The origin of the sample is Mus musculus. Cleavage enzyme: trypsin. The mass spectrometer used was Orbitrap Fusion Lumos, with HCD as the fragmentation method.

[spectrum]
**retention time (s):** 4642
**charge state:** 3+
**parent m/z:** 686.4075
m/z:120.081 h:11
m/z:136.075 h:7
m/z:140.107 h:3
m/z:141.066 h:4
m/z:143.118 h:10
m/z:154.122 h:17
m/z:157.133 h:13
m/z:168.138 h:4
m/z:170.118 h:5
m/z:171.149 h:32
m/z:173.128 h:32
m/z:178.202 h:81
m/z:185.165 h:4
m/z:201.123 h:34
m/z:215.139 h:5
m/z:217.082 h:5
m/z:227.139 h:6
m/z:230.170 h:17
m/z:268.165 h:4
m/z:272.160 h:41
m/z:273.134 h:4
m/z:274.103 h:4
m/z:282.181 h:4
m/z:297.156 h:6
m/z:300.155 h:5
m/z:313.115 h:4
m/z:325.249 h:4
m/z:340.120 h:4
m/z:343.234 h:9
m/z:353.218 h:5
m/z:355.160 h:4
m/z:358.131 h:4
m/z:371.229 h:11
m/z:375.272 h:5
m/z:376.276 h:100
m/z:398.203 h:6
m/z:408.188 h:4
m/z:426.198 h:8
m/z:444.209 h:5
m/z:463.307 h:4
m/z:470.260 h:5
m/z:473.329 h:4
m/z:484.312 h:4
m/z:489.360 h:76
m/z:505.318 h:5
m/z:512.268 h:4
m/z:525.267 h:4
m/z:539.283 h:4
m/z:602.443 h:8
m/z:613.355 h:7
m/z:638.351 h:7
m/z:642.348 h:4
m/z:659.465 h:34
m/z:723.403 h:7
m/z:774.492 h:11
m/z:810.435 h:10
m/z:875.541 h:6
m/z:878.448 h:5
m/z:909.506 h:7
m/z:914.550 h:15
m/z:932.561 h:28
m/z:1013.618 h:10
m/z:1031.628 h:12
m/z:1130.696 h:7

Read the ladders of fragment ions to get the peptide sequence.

Precursor (3+) at m/z 686.4075: neutral mass 2056.201 Da.

y ladder (C-terminus first), start = water + proton (19.018):
y1 376.276: +357.258 = K(+229.16)
y2 489.360: +113.084 = L/I
y3 602.443: +113.083 = L/I
y4 659.465: +57.022 = G
y5 774.492: +115.027 = D
y6 875.541: +101.049 = T
y7 932.561: +57.020 = G
y8 1031.628: +99.067 = V
y9 1130.696: +99.068 = V
Between the last y ion and the whole peptide (MH+): 926.51 = a stretch that the mass alone does not identify

Here is the b series, read from the N-terminus and starting from a proton (1.007):
b2 201.123: +200.116 = a gap, perhaps L/I + S, or T + V
b3 272.160: +71.037 = A
b4 371.229: +99.069 = V
b5 484.312: +113.083 = L/I
b6 613.355: +129.043 = E

From b 613.355, y 1130.696 and the neutral mass: 314.16 = a stretch that the mass alone does not identify

Combined: [200.116]AVLE[314.16]VVGTDGLLK(+229.16). These steps give only the mass of each gap. Read L as L or I.

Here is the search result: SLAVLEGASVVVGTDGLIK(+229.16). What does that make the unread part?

SL weighs 200.116, for the gap of 200.116.
GASV weighs 314.159, for the gap of 314.16.
Total: 2056.198 Da calculated, 2056.201 Da from the precursor.

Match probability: 99%
Peak assignments: 173.128 (a2), 201.123 (b2), 217.082 (TD internal), 230.170 (cleaved tag), 272.160 (b3), 274.103 (GTD internal), 300.155 (LEG internal), 343.234 (a4), 353.218 (b4-H2O), 371.229 (b4), 376.276 (y1), 484.312 (b5), 489.360 (y2), 602.443 (y3), 613.355 (b6), 659.465 (y4), 723.403 (b8-H2O), 774.492 (y5), 810.435 (b9-H2O), 875.541 (y6), 909.506 (b10-H2O), 914.550 (y7-H2O), 932.561 (y7), 1013.618 (y8-H2O), 1031.628 (y8), 1130.696 (y9)